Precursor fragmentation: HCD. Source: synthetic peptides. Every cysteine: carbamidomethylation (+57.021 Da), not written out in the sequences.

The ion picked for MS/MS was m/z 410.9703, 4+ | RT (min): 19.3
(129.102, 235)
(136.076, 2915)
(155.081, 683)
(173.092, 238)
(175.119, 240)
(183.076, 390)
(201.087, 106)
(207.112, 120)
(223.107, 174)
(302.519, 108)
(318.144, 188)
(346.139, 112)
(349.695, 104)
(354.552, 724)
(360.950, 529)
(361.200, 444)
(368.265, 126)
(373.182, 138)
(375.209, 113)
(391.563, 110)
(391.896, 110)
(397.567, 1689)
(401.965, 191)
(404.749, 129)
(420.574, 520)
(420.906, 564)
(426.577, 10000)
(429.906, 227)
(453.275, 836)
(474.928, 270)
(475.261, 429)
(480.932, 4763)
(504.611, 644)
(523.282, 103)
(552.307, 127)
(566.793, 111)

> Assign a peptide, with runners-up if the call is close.
1) EAYSERPGGLLHRR | secure, 99%

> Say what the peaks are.
175.119 → y1
404.749 → y7^2+
453.275 → y8^2+
302.519 → y8^3+
354.552 → y9^3+
397.567 → y10^3+
426.577 → y11^3+
480.932 → y12^3+
360.950 → y12^4+
504.611 → y13^3+
201.087 → b2
183.076 → b2-H2O
346.139 → b3-H2O
173.092 → a2
155.081 → internal PG
373.182 → internal SER
136.076 → imm. Y
361.200 → y12^4+ isotope